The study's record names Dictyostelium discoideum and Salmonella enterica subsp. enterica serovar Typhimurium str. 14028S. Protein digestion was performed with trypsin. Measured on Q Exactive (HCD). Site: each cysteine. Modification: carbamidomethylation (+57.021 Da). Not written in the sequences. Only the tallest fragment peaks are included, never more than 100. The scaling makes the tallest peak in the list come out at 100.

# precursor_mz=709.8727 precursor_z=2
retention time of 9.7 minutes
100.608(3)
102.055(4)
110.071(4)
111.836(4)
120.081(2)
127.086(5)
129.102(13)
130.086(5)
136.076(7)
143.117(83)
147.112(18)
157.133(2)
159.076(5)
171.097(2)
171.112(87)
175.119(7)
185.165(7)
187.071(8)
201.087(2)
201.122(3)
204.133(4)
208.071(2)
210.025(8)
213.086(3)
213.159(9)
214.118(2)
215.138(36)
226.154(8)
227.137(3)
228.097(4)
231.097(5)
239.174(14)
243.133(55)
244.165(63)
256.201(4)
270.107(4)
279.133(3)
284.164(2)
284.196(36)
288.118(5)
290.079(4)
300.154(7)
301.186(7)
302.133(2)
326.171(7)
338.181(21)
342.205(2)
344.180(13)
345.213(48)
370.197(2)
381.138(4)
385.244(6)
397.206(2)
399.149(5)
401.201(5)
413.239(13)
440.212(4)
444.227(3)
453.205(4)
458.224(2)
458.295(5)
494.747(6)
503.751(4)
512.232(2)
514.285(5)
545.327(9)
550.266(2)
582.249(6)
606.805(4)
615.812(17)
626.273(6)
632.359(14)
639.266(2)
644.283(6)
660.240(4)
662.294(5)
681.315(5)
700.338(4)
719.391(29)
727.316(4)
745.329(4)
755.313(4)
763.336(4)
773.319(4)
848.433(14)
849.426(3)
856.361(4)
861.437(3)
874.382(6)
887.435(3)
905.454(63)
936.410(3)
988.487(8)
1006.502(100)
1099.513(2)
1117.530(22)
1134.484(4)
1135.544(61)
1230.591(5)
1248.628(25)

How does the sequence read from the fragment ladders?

The precursor's neutral mass is 1417.731 Da, given m/z 709.8727 and charge 2+.

We read the y series from the C-terminus, starting from water plus a proton (19.018):
y1 147.112: +128.094 = K
y2 244.165: +97.053 = P
y3 345.213: +101.048 = T
y4 458.295: +113.082 = L/I
y5 545.327: +87.032 = S
y6 632.359: +87.032 = S
y7 719.391: +87.032 = S
y8 848.433: +129.042 = E
y9 905.454: +57.021 = G
y10 1006.502: +101.048 = T
y11 1135.544: +129.042 = E
y12 1248.628: +113.084 = L/I
Mass difference, last y ion to MH+: 170.11 = a mass that would fit A + V, or G + L/I

Starting from a proton (1.007), the b series reads from the N-terminus:
b2 171.112: +170.105 = a mass that would fit A + V, or G + L/I
b3 284.196: +113.084 = L/I
b4 413.239: +129.043 = E
b5 514.285: +101.046 = T

Together the steps give <170.105>LETGESSSLTPK, with each open stretch written as its mass. L = Leu or Ile.

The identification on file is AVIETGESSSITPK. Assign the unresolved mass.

Gap 170.105 -> AV (170.106)
Whole peptide: calculated 1417.730 Da, measured 1417.731.

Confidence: very strong, 99%
Assignments: 102.06 -> immonium E, 129.10 -> y1-H2O+, 130.09 -> y1-NH3+, 143.12 -> a2+, 147.11 -> y1+, 159.08 -> internal TG, 171.11 -> b2+, 185.17 -> internal VI-CO, 187.07 -> internal GE, 201.12 -> internal SI, 213.09 -> internal ET-H2O, 213.16 -> internal VI, 215.14 -> internal IT, 226.15 -> y2-H2O+, 227.14 -> y2-NH3+, 231.10 -> internal ET, 243.13 -> internal IE, 244.17 -> y2+, 256.20 -> a3+, 270.11 -> internal ETG-H2O, 284.20 -> b3+, 288.12 -> internal ETG, 326.17 -> internal IET-H2O, 344.18 -> internal IET, 345.21 -> y3+, 385.24 -> a4+, 401.20 -> internal IETG, 413.24 -> b4+, 444.23 -> y9-H2O++, 458.30 -> y4+, 494.75 -> y10-H2O++, 503.75 -> y10++, 514.29 -> b5+, 545.33 -> y5+, 615.81 -> y12-H2O++, 632.36 -> y6+, 719.39 -> y7+, 848.43 -> y8+, 905.45 -> y9+, 988.49 -> y10-H2O+, 1006.50 -> y10+, 1117.53 -> y11-H2O+, 1135.54 -> y11+, 1248.63 -> y12+